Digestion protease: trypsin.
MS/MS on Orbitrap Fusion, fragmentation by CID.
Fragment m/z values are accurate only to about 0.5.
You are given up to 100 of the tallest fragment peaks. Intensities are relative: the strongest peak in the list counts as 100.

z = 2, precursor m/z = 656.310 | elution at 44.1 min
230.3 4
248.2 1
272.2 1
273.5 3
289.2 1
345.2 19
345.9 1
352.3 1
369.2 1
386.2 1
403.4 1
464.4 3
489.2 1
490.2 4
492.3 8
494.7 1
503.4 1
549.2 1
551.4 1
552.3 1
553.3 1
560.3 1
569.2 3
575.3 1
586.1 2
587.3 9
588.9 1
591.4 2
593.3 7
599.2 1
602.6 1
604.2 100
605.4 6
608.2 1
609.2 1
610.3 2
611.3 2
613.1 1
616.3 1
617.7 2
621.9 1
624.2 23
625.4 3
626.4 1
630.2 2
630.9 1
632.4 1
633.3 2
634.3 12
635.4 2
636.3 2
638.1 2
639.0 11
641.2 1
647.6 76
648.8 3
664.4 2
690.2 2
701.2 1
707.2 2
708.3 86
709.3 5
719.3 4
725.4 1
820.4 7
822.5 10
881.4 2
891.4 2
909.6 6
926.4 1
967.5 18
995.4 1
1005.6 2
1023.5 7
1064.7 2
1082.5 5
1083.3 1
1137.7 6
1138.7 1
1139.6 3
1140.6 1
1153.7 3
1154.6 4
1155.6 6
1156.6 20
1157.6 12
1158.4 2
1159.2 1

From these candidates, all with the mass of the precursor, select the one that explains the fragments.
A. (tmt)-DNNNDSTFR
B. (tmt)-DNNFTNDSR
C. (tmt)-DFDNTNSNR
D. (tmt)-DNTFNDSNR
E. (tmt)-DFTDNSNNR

Selected: E, (tmt)-DFTDNSNNR.

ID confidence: almost certain
Fragment assignments:
y4: 490.2
y5 +N: 604.2
y6 +D: 719.3
y7 +T: 820.4
y8 +F: 967.5
b1 +(tmt)-D: 345.2
b2 +F: 492.3
b3 +T: 593.3
b4 +D: 708.3
b5 +N: 822.5
b6 +S: 909.6
b7 +N: 1023.5
b8 +N: 1137.7
y5-NH3: 587.3
b7-H2O: 1005.6
a2: 464.4
prec-H2O^2: 647.6
y5 13C: 605.4
b4 13C: 709.3
b8 13C: 1138.7